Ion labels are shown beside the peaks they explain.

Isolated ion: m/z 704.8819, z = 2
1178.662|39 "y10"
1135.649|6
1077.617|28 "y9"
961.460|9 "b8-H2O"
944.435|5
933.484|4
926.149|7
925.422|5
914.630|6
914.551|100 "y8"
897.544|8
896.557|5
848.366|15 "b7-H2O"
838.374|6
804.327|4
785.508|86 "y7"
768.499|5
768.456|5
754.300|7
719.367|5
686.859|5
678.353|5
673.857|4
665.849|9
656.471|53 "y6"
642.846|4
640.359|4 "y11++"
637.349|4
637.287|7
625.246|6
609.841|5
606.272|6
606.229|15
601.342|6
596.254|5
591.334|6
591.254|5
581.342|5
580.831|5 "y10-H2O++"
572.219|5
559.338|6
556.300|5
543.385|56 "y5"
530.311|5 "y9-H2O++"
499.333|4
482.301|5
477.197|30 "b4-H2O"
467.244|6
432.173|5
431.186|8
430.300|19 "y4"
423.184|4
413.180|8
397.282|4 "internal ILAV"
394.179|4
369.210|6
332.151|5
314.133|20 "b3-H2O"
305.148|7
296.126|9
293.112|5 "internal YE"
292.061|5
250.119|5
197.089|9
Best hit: ETTYEEILAVLK (almost certain)
Modified residues: none; Molecular formula: C64H105N13O22; Monoisotopic mass: 1407.7497 Da; Precursor error: -0.3 ppm; Explained intensity: 63%; Backbone bonds with an ion: 8 of 11; Order taken from the database: A9-K12

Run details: Species: Flavobacterium johnsoniae. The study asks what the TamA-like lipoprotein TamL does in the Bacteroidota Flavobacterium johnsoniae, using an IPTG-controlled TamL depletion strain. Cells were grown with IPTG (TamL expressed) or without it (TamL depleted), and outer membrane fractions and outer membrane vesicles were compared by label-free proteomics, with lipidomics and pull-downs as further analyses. enzyme=trypsin. The instrument in this experiment was timsTOF Pro.